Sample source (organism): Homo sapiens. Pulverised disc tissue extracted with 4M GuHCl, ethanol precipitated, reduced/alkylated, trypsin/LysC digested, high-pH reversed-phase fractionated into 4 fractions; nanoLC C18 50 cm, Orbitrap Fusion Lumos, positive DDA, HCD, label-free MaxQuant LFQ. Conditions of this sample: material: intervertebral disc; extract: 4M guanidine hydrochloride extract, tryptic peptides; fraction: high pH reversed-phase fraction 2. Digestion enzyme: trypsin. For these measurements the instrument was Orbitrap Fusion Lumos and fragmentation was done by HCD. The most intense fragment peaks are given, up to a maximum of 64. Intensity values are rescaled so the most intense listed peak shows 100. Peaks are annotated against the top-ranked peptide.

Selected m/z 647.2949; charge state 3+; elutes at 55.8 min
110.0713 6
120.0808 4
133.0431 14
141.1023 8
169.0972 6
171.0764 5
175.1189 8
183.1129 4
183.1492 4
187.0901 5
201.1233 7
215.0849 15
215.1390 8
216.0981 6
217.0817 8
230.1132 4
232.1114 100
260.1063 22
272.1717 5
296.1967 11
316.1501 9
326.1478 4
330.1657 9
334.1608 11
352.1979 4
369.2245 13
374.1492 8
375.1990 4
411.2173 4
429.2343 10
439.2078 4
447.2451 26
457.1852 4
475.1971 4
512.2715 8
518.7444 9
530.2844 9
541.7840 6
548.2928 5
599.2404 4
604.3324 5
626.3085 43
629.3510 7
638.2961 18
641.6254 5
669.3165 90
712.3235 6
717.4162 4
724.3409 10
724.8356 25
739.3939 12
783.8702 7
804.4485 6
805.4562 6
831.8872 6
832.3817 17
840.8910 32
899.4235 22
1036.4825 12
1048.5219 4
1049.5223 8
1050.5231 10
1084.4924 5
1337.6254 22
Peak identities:
175.1189,y1 +R
272.1717,y2 +P
369.2245,y3 +P
626.3085,y5 +PC(+57.02)
739.3939,y6 +L
899.4235,y7 +C(+57.02)
1036.4825,y8 +H
518.7444,y8^2+
1337.6254,y11 +PGF
669.3165,y11^2+
783.8702,y13^2+ +TQ
840.8910,y14^2+ +N
260.1063,b2 +C(+57.02)V
374.1492,b3 +N
475.1971,b4 +T
352.1979,y3-NH3
724.8356,y12-NH3^2+
831.8872,y14-H2O^2+
832.3817,y14-NH3^2+
457.1852,b4-H2O
133.0431,a1
232.1114,a2
641.6254,parent-NH3^3+
216.0981,NT internal
230.1132,TQ internal
439.2078,PGFH internal
599.2404,PGFHC(+57.02) internal
712.3235,PGFHC(+57.02)L internal
110.0713,Imm-H
120.0808,Imm-F
What it could be:
1. C(+57.02)VNTQPGFHC(+57.02)LPC(+57.02)PPR (confidence 99%)
Formula: C82H126N26O23S3; Calculated monoisotopic mass: 1938.8651 Da; Precursor error: -1.2 ppm; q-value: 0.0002; Order taken from the database: C1-V2, P6-F8, P12-C13